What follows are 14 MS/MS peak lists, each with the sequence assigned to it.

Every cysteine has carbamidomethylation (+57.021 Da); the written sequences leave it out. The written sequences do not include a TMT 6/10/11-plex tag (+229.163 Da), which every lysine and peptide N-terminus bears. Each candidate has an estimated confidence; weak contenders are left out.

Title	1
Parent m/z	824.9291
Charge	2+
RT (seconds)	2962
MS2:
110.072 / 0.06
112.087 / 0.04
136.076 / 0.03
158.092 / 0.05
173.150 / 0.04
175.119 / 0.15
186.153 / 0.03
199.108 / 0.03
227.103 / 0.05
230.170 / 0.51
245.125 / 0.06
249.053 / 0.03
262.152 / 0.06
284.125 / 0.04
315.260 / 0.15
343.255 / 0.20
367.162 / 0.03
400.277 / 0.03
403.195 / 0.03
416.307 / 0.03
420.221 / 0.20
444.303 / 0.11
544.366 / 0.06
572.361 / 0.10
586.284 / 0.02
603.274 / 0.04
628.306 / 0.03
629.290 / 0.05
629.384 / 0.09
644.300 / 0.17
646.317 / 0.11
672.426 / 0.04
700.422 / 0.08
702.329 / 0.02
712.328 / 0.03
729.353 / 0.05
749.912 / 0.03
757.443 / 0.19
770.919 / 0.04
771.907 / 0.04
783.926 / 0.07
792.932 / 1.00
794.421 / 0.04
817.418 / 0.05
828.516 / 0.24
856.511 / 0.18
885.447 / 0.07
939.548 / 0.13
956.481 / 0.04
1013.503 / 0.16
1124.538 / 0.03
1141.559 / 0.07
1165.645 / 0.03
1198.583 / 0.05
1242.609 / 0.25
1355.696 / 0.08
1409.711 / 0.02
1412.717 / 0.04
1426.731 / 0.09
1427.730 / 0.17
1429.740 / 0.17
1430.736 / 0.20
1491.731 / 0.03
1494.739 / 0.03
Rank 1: LTQGAGVM(ox)PEGTSR 99%
Interpreted peaks: 112.087 is imm R-NH3; 158.092 is y1-NH3; 175.119 is y1; 230.170 is intact tag; 245.125 is y2-NH3; 262.152 is y2; 284.125 is int(PEG); 315.260 is a1; 343.255 is b1; 403.195 is y4-NH3; 416.307 is a2; 420.221 is y4; 444.303 is b2; 544.366 is a3; 572.361 is b3; 628.306 is y6-H2O; 629.290 is y6-NH3; 629.384 is b4; 646.317 is y6; 672.426 is a5; 700.422 is b5; 729.353 is y7-CH4SO; 757.443 is b6; 792.932 is p-CH4SO++; 828.516 is a7; 856.511 is b7; 885.447 is y9-CH4SO; 939.548 is b8-CH4SO; 956.481 is y10-CH4SO; 1013.503 is y11-CH4SO; 1141.559 is y12-CH4SO; 1165.645 is b10-CH4SO; 1242.609 is y13-CH4SO

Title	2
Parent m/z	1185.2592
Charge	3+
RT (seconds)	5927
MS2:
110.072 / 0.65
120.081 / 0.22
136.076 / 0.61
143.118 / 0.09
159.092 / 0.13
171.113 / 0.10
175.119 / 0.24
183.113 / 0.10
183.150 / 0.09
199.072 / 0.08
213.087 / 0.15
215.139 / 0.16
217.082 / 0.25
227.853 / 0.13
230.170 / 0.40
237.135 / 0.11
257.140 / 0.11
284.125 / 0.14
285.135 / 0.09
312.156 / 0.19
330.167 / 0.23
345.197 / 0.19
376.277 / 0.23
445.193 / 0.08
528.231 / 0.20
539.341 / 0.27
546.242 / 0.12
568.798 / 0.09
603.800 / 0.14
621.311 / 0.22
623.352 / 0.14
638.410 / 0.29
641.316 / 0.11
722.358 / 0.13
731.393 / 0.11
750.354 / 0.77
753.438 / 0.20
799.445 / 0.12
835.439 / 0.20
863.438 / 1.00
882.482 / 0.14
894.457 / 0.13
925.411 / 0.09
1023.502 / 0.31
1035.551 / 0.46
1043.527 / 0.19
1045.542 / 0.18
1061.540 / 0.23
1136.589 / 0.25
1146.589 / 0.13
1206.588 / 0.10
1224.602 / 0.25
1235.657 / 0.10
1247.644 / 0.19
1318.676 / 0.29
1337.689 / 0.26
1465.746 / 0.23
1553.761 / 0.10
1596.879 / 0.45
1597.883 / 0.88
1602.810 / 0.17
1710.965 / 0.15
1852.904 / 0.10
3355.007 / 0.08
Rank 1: DFEELPTYITDGLEVHFATTYEDVYK 99%
Interpreted peaks: 110.072 is imm H; 120.081 is imm F; 136.076 is imm Y; 143.118 is int(GL-CO); 171.113 is int(GL); 199.072 is int(TD-H2O); 215.139 is int(IT); 217.082 is int(TD); 230.170 is intact tag; 237.135 is int(VH); 257.140 is int(HF-CO); 285.135 is int(HF); 312.156 is int(ITD-H2O); 330.167 is int(ITD); 345.197 is b1; 376.277 is y1; 539.341 is y2; 621.311 is b3; 638.410 is y3; 722.358 is a4; 750.354 is b4; 753.438 is y4; 835.439 is a5; 863.438 is b5; 882.482 is y5; 1043.527 is b7-H2O; 1045.542 is y6; 1061.540 is b7; 1146.589 is y7; 1206.588 is b8-H2O; 1224.602 is b8; 1247.644 is y8; 1318.676 is y9; 1337.689 is b9; 1465.746 is y10; 1553.761 is b11; 1602.810 is y11; 1852.904 is b14

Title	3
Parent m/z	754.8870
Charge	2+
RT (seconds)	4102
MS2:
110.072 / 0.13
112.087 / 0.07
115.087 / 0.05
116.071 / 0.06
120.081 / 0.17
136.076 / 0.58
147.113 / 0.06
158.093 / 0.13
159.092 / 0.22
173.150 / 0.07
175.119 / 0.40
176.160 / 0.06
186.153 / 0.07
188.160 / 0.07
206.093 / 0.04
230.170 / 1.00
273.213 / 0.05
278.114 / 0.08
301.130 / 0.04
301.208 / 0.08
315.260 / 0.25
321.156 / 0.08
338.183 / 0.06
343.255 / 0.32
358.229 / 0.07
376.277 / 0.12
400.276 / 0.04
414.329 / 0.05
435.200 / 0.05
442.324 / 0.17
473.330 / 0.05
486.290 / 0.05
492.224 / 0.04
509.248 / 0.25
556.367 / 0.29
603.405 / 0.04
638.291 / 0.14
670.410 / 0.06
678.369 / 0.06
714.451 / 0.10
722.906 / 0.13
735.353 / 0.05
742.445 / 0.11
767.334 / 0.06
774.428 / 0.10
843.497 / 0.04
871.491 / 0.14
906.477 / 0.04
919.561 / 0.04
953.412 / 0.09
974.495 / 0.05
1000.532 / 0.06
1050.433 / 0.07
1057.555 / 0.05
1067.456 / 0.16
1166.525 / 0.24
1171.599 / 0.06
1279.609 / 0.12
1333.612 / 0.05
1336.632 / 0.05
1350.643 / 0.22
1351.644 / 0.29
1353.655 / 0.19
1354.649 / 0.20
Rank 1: LVNWEEGNYR 99%
Interpreted peaks: 112.087 is imm R-NH3; 136.076 is imm Y; 158.093 is y1-NH3; 159.092 is imm W; 175.119 is y1; 230.170 is intact tag; 278.114 is int(NY); 301.130 is int(NW); 315.260 is a1; 321.156 is y2-NH3; 338.183 is y2; 343.255 is b1; 414.329 is a2; 435.200 is y3-NH3; 442.324 is b2; 492.224 is y4-NH3; 509.248 is y4; 556.367 is b3; 638.291 is y5; 714.451 is a4; 742.445 is b4; 767.334 is y6; 843.497 is a5; 871.491 is b5; 953.412 is y7; 1000.532 is b6; 1050.433 is y8-NH3; 1057.555 is b7; 1067.456 is y8; 1166.525 is y9; 1171.599 is b8

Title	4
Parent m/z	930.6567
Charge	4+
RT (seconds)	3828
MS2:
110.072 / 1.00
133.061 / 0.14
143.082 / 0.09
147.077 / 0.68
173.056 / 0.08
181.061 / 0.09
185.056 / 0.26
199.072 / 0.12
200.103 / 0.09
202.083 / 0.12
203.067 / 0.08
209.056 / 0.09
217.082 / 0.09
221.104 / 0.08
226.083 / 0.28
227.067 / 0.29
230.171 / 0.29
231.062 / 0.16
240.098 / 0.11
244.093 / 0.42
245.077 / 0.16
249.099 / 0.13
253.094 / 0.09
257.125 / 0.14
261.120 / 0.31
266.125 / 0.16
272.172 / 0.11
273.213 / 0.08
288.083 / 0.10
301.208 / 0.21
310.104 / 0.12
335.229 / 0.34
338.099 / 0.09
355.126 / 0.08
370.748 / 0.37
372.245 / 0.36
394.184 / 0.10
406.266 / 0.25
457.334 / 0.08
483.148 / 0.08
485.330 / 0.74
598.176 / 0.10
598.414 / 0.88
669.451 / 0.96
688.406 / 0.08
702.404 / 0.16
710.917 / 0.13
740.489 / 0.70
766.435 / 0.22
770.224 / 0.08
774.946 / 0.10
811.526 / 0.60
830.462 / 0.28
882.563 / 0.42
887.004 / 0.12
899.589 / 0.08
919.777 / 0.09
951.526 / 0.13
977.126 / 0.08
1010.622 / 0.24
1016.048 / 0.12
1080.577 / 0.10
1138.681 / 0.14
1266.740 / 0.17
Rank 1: AALLAAAAQQQHQQLEEQHDDDDGDGDDDENQ 99%
Interpreted peaks: 110.072 is imm H; 143.082 is int(AA); 147.077 is y1; 173.056 is int(DG); 200.103 is int(AQ); 203.067 is int(DD-CO); 217.082 is int(DE-CO); 227.067 is int(DE-H2O); 230.171 is intact tag; 231.062 is int(DD); 244.093 is y2-NH3; 245.077 is int(DE); 253.094 is int(HD); 257.125 is int(QQ); 261.120 is y2; 266.125 is int(QH); 273.213 is a1; 288.083 is int(DDG); 301.208 is b1; 372.245 is b2; 394.184 is int(QQH); 457.334 is a3; 483.148 is int(HDDD); 485.330 is b3; 598.414 is b4; 669.451 is b5; 702.404 is b12++; 740.489 is b6; 766.435 is b13++; 811.526 is b7; 830.462 is b14++; 882.563 is b8; 887.004 is b15++; 951.526 is b16++; 1010.622 is b9; 1016.048 is b17++; 1138.681 is b10; 1266.740 is b11

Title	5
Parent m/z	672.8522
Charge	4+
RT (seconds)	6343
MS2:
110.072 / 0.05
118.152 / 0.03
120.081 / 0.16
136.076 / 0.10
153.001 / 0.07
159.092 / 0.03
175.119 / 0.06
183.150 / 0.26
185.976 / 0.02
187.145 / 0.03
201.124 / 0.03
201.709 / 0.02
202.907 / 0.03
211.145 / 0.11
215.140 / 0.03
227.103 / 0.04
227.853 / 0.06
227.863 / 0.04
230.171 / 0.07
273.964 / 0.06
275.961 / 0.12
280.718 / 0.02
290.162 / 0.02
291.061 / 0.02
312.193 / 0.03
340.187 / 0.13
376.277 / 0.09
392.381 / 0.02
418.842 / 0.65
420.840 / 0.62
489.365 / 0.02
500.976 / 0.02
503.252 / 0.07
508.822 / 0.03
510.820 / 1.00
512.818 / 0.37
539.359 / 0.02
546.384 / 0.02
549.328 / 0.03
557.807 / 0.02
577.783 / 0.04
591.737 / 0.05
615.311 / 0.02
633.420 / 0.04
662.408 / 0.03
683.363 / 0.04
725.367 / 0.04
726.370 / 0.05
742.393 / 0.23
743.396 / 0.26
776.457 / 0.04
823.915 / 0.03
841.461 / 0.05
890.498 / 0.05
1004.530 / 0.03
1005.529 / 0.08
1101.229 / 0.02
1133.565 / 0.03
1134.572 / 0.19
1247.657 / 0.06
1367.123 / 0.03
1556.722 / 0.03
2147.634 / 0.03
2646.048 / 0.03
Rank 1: VYGLNNIQADEM(ox)VEFSSGLK 90%
Interpreted peaks: 120.081 is imm F; 136.076 is imm Y; 230.171 is intact tag; 376.277 is y1; 489.365 is y2; 546.384 is y3; 549.328 is b3; 633.420 is y4; 662.408 is b4; 776.457 is b5; 890.498 is b6

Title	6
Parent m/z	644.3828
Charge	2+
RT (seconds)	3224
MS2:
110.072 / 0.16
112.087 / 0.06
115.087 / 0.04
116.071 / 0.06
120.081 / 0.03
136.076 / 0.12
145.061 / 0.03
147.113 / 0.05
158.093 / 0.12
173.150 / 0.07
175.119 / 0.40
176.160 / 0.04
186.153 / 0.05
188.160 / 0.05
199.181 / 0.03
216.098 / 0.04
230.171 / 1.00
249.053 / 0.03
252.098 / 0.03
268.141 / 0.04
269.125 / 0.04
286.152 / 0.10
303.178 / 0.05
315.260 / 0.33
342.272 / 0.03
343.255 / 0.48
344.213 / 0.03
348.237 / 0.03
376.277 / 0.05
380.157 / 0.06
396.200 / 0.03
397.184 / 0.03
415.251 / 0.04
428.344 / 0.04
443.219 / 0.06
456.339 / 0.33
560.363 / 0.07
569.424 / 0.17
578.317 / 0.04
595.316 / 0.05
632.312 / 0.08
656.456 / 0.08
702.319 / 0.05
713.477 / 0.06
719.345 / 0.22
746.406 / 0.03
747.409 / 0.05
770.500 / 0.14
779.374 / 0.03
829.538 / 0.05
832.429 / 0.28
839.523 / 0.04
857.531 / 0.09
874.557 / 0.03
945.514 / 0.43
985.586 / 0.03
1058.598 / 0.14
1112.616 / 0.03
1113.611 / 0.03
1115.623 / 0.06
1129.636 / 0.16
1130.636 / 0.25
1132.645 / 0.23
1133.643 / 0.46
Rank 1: IIISGGSQQR 99%
Interpreted peaks: 112.087 is imm R-NH3; 145.061 is int(SG); 158.093 is y1-NH3; 175.119 is y1; 216.098 is int(SQ); 230.171 is intact tag; 286.152 is y2-NH3; 303.178 is y2; 315.260 is a1; 343.255 is b1; 428.344 is a2; 456.339 is b2; 569.424 is b3; 632.312 is y6; 656.456 is b4; 702.319 is y7-NH3; 713.477 is b5; 719.345 is y7; 770.500 is b6; 829.538 is a7; 832.429 is y8; 839.523 is b7-H2O; 857.531 is b7; 945.514 is y9; 985.586 is b8

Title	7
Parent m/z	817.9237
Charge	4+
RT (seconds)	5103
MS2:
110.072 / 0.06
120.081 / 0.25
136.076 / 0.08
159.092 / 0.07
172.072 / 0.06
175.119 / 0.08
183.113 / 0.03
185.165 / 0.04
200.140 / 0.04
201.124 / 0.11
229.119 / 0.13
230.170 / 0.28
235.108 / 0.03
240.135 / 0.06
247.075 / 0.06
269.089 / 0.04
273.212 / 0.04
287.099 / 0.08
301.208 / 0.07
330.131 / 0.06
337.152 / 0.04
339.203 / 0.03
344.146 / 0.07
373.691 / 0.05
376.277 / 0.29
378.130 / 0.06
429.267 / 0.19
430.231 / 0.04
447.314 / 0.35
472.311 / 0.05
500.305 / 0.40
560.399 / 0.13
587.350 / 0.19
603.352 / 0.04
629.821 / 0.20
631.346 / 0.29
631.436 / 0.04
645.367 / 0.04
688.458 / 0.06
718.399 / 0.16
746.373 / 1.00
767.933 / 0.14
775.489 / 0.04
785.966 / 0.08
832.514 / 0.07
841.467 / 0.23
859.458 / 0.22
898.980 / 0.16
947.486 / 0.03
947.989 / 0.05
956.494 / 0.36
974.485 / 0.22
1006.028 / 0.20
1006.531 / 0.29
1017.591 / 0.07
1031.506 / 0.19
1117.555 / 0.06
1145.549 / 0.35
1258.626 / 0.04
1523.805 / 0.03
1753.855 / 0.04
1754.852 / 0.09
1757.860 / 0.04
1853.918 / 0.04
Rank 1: AQAMDLDGNLVDDFVFDRGQGSGALAK 99%
Interpreted peaks: 120.081 is imm F; 172.072 is int(GN); 201.124 is int(DL-CO); 229.119 is int(DL); 230.170 is intact tag; 247.075 is int(MD); 273.212 is a1; 287.099 is int(DGN); 301.208 is b1; 330.131 is int(VDD); 344.146 is int(DLD); 376.277 is y1; 378.130 is int(DDF); 429.267 is b2; 447.314 is y2; 472.311 is a3; 500.305 is b3; 560.399 is y3; 587.350 is y10++; 603.352 is a4; 631.346 is b4; 631.436 is y4; 688.458 is y5; 718.399 is y12++; 746.373 is b5; 767.933 is y13++; 775.489 is y6; 832.514 is y7; 841.467 is y14++; 859.458 is b6; 898.980 is y15++; 947.486 is y25+++; 947.989 is y16-NH3++; 956.494 is y16++; 974.485 is b7; 1006.028 is y17++; 1006.531 is y17++ iso1; 1017.591 is y9; 1031.506 is b8; 1117.555 is a9; 1145.549 is b9; 1258.626 is b10

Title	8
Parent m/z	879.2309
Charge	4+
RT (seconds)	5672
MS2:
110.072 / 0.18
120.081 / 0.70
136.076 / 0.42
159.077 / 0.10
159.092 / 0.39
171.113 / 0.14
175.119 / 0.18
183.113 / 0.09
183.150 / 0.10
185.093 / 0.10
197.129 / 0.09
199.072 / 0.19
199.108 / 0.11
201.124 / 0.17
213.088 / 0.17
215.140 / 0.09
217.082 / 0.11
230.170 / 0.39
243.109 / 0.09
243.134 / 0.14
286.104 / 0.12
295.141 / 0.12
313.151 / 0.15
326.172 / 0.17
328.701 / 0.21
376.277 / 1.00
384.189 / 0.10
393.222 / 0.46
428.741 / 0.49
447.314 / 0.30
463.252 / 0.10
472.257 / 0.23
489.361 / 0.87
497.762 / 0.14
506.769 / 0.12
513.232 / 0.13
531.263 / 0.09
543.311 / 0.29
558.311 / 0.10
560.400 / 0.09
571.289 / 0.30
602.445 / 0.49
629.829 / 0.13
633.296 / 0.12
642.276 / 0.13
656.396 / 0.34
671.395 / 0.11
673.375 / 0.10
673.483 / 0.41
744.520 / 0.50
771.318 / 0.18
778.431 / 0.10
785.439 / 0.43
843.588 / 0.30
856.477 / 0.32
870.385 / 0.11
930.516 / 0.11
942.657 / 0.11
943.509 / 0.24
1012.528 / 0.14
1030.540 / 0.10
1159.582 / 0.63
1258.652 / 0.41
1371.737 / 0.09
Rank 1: GQQIEASSEVIETVTPSQAEEEVVAAIIK 99%
Interpreted peaks: 159.077 is int(AS); 171.113 is int(VA); 183.113 is int(TV-H2O); 185.093 is int(PS); 199.072 is int(SE-H2O); 199.108 is int(TP); 201.124 is int(TV); 215.140 is int(IE-CO); 217.082 is int(SE); 230.170 is intact tag; 243.134 is int(IE); 295.141 is int(PSQ-H2O); 313.151 is int(PSQ); 376.277 is y1; 384.189 is int(PSQA); 489.361 is y2; 513.232 is int(PSQAE); 543.311 is b3; 602.445 is y3; 642.276 is int(PSQAEE); 656.396 is b4; 673.483 is y4; 744.520 is y5; 785.439 is b5; 843.588 is y6; 856.477 is b6; 942.657 is y7; 943.509 is b7; 1012.528 is b8-H2O; 1030.540 is b8; 1159.582 is b9; 1258.652 is b10; 1371.737 is b11

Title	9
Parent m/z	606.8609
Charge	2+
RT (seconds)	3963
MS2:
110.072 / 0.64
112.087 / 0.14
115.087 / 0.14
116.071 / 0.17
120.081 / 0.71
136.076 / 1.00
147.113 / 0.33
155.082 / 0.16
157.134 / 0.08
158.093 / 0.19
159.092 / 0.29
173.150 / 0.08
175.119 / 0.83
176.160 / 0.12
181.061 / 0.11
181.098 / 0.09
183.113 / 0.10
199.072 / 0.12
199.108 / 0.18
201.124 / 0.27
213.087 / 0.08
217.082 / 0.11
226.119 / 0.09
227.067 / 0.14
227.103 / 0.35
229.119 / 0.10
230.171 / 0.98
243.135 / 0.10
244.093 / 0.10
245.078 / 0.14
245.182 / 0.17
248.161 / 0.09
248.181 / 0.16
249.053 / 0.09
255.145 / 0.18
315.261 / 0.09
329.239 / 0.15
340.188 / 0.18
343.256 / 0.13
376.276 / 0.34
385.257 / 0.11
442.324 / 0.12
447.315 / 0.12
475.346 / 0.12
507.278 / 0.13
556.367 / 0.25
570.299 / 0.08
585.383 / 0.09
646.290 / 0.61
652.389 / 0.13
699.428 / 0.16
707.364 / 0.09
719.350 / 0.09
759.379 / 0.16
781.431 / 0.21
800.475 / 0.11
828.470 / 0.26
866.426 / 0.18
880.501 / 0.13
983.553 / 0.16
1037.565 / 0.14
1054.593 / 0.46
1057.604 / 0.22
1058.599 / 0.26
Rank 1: ILENELPR 90%
Interpreted peaks: 112.087 is imm R-NH3; 158.093 is y1-NH3; 175.119 is y1; 230.171 is intact tag; 255.145 is y2-NH3; 315.261 is a1; 343.256 is b1; 385.257 is y3; 585.383 is b3; 699.428 is b4; 800.475 is a5; 828.470 is b5

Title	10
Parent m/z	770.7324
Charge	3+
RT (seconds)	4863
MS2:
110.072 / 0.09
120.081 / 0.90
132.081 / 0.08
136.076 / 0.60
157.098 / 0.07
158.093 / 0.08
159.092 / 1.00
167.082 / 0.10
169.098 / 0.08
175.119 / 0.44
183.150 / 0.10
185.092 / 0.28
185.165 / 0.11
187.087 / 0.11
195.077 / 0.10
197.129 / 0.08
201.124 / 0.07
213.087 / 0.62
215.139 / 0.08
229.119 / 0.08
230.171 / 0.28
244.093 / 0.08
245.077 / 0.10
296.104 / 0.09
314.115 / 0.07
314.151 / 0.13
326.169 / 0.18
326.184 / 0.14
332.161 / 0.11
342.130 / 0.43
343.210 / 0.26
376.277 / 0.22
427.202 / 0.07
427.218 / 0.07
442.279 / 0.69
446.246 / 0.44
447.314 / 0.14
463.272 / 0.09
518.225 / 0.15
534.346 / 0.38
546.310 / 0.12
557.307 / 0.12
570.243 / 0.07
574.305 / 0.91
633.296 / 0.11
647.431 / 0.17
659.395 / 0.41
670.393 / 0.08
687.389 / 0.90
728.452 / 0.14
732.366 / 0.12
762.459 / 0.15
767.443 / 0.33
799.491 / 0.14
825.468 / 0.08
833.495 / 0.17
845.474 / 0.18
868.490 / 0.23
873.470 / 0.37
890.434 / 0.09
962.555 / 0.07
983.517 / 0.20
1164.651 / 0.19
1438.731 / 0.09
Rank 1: TDQLWPDEIDTPLDVPAR 99%
Interpreted peaks: 158.093 is y1-NH3; 159.092 is imm W; 169.098 is int(PA); 175.119 is y1; 185.092 is int(PD-CO); 197.129 is int(VP); 201.124 is int(ID-CO); 213.087 is int(PD); 229.119 is int(ID); 230.171 is intact tag; 244.093 is int(DQ); 245.077 is int(DE); 326.169 is int(PLD); 326.184 is y3-NH3; 342.130 is int(PDE); 343.210 is y3; 427.218 is int(IDTP); 442.279 is y4; 446.246 is b2; 546.310 is a3; 557.307 is y5; 570.243 is int(PDEID); 574.305 is b3; 659.395 is a4; 670.393 is y6; 687.389 is b4; 767.443 is y7; 845.474 is a5; 868.490 is y8; 873.470 is b5; 983.517 is y9

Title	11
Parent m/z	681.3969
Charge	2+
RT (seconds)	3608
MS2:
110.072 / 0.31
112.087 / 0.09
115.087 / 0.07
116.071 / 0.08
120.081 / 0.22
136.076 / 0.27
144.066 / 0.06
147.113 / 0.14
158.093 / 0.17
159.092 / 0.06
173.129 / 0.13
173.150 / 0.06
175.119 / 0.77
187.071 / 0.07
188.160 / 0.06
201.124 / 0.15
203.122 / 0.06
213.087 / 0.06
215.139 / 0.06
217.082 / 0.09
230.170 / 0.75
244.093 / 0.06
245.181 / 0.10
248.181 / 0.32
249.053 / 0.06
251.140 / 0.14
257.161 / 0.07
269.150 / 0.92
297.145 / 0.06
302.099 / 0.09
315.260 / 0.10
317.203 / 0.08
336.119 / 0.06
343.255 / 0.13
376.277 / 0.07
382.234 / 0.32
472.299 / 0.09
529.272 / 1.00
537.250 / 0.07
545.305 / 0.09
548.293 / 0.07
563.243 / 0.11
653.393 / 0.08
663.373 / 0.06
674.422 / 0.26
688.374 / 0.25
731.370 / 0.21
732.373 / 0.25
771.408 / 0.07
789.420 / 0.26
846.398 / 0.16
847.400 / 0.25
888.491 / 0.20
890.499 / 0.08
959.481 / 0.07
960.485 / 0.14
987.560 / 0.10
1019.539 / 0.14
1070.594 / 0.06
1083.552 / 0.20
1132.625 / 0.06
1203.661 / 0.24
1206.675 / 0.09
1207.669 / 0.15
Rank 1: IETDTVVTVR 99%
Interpreted peaks: 112.087 is imm R-NH3; 158.093 is y1-NH3; 175.119 is y1; 230.170 is intact tag; 257.161 is y2-NH3; 315.260 is a1; 343.255 is b1; 472.299 is b2; 674.422 is y6; 688.374 is b4; 771.408 is b5-H2O; 789.420 is b5; 888.491 is b6; 890.499 is y8; 987.560 is b7; 1019.539 is y9; 1070.594 is b8-H2O

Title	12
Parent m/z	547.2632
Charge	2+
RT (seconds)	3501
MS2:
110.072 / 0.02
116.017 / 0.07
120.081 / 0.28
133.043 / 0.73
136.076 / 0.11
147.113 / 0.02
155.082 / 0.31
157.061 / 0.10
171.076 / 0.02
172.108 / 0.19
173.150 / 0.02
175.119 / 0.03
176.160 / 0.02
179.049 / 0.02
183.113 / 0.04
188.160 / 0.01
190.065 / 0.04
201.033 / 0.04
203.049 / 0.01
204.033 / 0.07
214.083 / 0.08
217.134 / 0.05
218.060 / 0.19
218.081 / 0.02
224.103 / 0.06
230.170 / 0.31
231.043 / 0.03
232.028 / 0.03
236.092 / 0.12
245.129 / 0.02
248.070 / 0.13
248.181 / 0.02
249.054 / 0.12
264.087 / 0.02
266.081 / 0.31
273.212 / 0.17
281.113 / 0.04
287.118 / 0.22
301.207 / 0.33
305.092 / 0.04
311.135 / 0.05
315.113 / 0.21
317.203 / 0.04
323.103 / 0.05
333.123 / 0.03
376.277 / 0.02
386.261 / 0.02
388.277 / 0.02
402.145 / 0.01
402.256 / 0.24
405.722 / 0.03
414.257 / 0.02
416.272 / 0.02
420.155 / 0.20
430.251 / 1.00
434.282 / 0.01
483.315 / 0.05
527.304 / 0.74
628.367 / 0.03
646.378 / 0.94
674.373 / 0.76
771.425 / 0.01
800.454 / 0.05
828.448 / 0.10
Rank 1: AEPFPGCS 99%
Interpreted peaks: 120.081 is imm F; 133.043 is imm C(cam); 155.082 is int(PG); 190.065 is int(GC-CO); 217.134 is int(PF-CO); 218.060 is int(GC); 230.170 is intact tag; 245.129 is int(PF); 248.070 is y2-H2O; 266.081 is y2; 273.212 is a1; 301.207 is b1; 305.092 is y3-H2O; 315.113 is int(PGC); 323.103 is y3; 402.145 is y4-H2O; 402.256 is a2; 420.155 is y4; 430.251 is b2; 527.304 is b3; 646.378 is a4; 674.373 is b4; 771.425 is b5; 800.454 is a6; 828.448 is b6

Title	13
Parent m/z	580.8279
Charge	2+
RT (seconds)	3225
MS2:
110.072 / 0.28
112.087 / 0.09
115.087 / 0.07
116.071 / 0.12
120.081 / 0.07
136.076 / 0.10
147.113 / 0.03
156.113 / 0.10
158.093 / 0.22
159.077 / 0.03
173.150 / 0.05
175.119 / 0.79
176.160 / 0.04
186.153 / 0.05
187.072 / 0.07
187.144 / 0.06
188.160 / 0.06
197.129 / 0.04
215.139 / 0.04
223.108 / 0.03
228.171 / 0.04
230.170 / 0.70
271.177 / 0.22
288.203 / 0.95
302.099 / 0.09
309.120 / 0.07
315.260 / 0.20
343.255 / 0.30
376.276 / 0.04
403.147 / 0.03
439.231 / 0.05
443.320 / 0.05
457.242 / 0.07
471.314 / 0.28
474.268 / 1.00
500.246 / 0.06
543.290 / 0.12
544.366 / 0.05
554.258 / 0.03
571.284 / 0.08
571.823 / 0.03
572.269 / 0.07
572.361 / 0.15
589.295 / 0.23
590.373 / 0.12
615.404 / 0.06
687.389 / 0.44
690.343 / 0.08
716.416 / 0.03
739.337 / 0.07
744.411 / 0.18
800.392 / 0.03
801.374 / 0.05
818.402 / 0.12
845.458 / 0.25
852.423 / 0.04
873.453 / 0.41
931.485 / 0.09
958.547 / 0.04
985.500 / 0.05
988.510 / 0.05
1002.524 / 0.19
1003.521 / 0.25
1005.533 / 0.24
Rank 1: LQTDGELR 99%
Interpreted peaks: 112.087 is imm R-NH3; 158.093 is y1-NH3; 159.077 is int(GE-CO); 175.119 is y1; 187.072 is int(GE); 230.170 is intact tag; 271.177 is y2-NH3; 288.203 is y2; 302.099 is int(DGE); 315.260 is a1; 343.255 is b1; 403.147 is int(TDGE); 443.320 is a2; 457.242 is y4-NH3; 471.314 is b2; 474.268 is y4; 544.366 is a3; 571.284 is y5-H2O; 571.823 is p-H2O++; 572.269 is y5-NH3; 572.361 is b3; 589.295 is y5; 687.389 is b4; 690.343 is y6; 716.416 is a5; 744.411 is b5; 800.392 is y7-H2O; 801.374 is y7-NH3; 818.402 is y7; 845.458 is a6; 873.453 is b6

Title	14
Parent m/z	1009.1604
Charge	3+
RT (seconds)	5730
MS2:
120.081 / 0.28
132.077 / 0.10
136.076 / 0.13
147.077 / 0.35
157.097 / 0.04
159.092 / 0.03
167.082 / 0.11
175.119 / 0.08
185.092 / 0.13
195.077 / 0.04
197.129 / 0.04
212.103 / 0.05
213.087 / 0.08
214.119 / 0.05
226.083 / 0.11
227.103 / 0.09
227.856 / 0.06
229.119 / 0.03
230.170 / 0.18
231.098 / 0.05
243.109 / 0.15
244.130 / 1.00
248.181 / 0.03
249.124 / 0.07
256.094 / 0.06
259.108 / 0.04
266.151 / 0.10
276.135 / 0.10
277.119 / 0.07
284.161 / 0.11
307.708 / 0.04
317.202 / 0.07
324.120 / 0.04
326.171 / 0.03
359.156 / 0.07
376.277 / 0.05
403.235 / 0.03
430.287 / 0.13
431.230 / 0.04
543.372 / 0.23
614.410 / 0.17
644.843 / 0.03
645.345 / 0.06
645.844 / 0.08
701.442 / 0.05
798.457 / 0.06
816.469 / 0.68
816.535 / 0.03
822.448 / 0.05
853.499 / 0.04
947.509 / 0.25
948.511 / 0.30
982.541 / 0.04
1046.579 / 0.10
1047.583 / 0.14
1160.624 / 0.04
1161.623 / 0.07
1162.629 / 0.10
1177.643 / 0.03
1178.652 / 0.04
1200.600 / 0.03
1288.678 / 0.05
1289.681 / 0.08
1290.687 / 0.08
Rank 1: SLLASDMVNQIPSVFQTEFENSDPQ 99%
Interpreted peaks: 120.081 is imm F; 147.077 is y1; 157.097 is int(PS-CO); 167.082 is int(PS-H2O); 185.092 is int(PS); 213.087 is int(DP); 214.119 is int(VN); 227.103 is y2-NH3; 230.170 is intact tag; 231.098 is int(TE); 243.109 is int(NQ); 244.130 is y2; 249.124 is int(EF-CO); 259.108 is int(EF-H2O); 266.151 is int(PSV-H2O); 276.135 is int(FQ); 277.119 is int(EF); 284.161 is int(PSV); 317.202 is b1; 359.156 is y3; 430.287 is b2; 431.230 is int(PSVF); 543.372 is b3; 614.410 is b4; 701.442 is b5; 798.457 is b6-H2O; 816.469 is b6; 947.509 is b7; 948.511 is b7 iso1; 1046.579 is b8; 1160.624 is b9; 1288.678 is b10

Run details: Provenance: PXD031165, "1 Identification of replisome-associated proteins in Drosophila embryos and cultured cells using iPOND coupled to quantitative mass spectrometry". Sample source (organism): Drosophila melanogaster. The sample: extract: iPOND streptavidin pull-down of EdU-labelled nascent chromatin; multiplexed conditions: EdU pulse and thymidine chase replicates. enzyme=trypsin. Fragmentation by HCD.